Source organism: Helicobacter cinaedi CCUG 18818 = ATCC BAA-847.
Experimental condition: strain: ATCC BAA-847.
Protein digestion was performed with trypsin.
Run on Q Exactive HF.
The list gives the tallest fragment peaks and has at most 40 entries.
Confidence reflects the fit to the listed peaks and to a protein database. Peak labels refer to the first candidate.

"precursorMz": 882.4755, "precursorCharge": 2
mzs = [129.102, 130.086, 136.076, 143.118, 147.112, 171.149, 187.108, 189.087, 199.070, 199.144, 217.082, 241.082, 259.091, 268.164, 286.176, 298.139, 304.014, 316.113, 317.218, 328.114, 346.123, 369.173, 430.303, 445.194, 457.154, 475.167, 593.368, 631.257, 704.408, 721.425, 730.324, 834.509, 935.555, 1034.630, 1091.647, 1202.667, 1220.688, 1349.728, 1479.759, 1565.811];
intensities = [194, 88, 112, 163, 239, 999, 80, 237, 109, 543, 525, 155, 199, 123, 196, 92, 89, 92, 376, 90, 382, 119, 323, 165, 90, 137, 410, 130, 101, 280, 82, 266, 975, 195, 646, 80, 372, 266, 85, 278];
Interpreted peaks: a2 at 171.149; y8 at 935.555; y10 at 1091.647; b2 at 199.144; internal SE at 217.082; y5 at 593.368; internal SEE at 346.123; y3 at 317.218; y11 at 1220.688; y4 at 430.303; y6 at 721.425; y14 at 1565.811; y12 at 1349.728; y7 at 834.509; y1 at 147.112; internal SE-28 at 189.087; internal EE at 259.091; b3 at 286.176; y9 at 1034.630; y1-18 at 129.102; internal VSEE at 445.194; internal EE-18 at 241.082; internal SEEE at 475.167; b3-18 at 268.164; immonium Y at 136.076; internal SE-18 at 199.070; internal EEG at 316.113; internal SEE-18 at 328.114; y1-17 at 130.086; b7 at 730.324; y11-18 at 1202.667; internal VS at 187.108
Putative peptide: VVSEEEGVTLQYLGIK
Assignment confidence: almost certain, 99%
Alternative assignments: none
Modifications: none
Elemental formula: C79H130N18O27
Mass error: +0.7 ppm
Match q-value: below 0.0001
Protein: Nitrate reductase (napA, A0AAI8QH72)
Position in protein: 343-358
Taxon: Helicobacter cinaedi
Precursor neutral mass: 1762.936 Da
Order not shown by the fragments: G14-I15